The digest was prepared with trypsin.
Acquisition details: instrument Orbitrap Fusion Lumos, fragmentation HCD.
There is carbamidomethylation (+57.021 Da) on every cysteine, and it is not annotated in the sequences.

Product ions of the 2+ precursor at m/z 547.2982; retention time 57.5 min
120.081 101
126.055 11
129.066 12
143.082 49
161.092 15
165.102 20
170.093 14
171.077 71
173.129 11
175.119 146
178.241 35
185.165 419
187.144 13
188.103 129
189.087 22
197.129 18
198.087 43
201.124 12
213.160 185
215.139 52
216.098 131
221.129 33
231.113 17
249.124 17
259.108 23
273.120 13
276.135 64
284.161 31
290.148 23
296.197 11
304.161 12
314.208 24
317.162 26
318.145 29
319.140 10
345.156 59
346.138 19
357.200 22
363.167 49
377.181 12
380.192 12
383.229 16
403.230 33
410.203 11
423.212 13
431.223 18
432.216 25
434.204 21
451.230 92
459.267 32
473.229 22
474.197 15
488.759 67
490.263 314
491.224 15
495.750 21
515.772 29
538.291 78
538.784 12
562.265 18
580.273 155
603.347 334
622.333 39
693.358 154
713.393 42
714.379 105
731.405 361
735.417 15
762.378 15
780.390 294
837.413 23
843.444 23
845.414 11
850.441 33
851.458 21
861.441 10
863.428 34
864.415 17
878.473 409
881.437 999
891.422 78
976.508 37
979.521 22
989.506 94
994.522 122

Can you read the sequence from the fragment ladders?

The 2+ precursor ion, m/z 547.2982, has neutral mass 1092.582 Da.

y fragments, read from the C-terminus, starting with one water and one proton (19.018):
y1 175.119: +156.101 = R
y2 304.161: +129.042 = E
y3 451.230: +147.069 = F
y4 580.273: +129.043 = E
y5 693.358: +113.085 = L/I
y6 780.390: +87.032 = S
y7 881.437: +101.047 = T
y8 994.522: +113.085 = L/I
MH+ minus the last y ion: 99.07 = V

From a start of one proton (1.007), the b ions read from the N-terminal end:
b2 213.160: +212.153 = a gap that may be L/I + V (this step gives no order)
b3 314.208: +101.048 = T

Peptide matched to the spectrum: VLTSLEFER, computed mass 1092.582 Da. The steps do not tell L from I, so the letters chosen there are not shown by the ladders.

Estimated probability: 99%
Ion assignments:
120.081 imm F
161.092 TS-CO internal
171.077 TS-H2O internal
173.129 SL-CO internal
175.119 y1
185.165 a2
187.144 LT-CO internal
189.087 TS internal
197.129 LT-H2O internal
201.124 SL internal
213.160 b2
215.139 LT internal
296.197 b3-H2O
304.161 y2
314.208 b3
383.229 b4-H2O
432.216 y7-H2O²⁺
434.204 y3-NH3
451.230 y3
488.759 y8-H2O²⁺
538.291 parent-H2O²⁺
538.784 parent-NH3²⁺
562.265 y4-H2O
580.273 y4
693.358 y5
762.378 y6-H2O
780.390 y6
863.428 y7-H2O
864.415 y7-NH3
881.437 y7
976.508 y8-H2O
994.522 y8